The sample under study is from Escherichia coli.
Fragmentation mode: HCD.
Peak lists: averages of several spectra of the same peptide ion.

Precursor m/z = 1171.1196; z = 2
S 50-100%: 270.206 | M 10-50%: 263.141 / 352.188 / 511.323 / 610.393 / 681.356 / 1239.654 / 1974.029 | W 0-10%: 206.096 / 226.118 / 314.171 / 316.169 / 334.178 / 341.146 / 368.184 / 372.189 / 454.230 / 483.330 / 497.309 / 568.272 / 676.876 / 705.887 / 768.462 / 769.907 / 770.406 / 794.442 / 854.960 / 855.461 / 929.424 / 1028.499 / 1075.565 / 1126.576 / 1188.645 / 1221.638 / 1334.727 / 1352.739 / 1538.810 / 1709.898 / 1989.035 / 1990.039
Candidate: VIGGAIVGTN(deam)GGELLGEIGLAIEMG (high)
Modifications: deamidation on N10
Chemical formula: C102H173N25O35S
Backbone bonds with an ion: 7 of 24
Source protein: Dihydrolipoyl dehydrogenase (lpdA, P0A9P0)
Protein positions: 408-432
Species: Escherichia coli
Residues the ladder does not order: V1-I6, G8-T9, N10-E13, G16-E17, I18-G25
Annotated peaks:
483.330  a6
511.323  b6
610.393  b7
768.462  b9
1126.576  b13
1221.638  b14-18
1239.654  b14
1334.727  b15-18
1352.739  b15
1538.810  b17